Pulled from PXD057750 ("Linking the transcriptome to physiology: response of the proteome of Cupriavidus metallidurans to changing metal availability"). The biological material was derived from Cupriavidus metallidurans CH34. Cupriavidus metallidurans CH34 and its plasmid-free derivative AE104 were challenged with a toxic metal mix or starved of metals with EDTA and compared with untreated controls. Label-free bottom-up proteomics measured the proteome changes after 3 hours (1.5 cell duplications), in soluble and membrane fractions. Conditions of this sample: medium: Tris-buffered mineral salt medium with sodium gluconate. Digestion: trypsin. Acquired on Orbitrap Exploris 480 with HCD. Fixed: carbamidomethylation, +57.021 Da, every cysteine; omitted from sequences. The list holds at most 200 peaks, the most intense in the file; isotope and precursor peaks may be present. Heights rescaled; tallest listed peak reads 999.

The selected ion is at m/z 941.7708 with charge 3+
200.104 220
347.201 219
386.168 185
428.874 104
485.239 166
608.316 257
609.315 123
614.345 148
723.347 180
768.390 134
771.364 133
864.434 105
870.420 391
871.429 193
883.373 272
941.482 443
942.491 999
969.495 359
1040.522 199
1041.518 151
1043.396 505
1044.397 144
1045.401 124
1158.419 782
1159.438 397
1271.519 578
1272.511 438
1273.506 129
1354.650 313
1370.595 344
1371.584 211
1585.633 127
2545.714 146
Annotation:
mz,ion
200.104,internal AQ
347.201,y3+
386.168,internal AQAD
608.316,y5+
609.315,y5+ isotope
723.347,y6+
870.420,b9+
871.429,b9+ isotope
883.373,y7+
969.495,b10+
1040.522,b11+
1041.518,b11+ isotope
1043.396,y8+
1044.397,y8+ isotope
1045.401,y8+ 2nd isotope
1158.419,y9+
1271.519,y10+
1354.650,b14+
1370.595,y11+
Putative peptide: VGDAELDGLVAQADVVLDCCDNFATR (good)
Modifications: only the fixed ones
Elemental formula: C117H187N33O44S2
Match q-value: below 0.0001
Residues whose order the peaks leave open: V1-L9, Q12-D14, N22-F23, A24-R26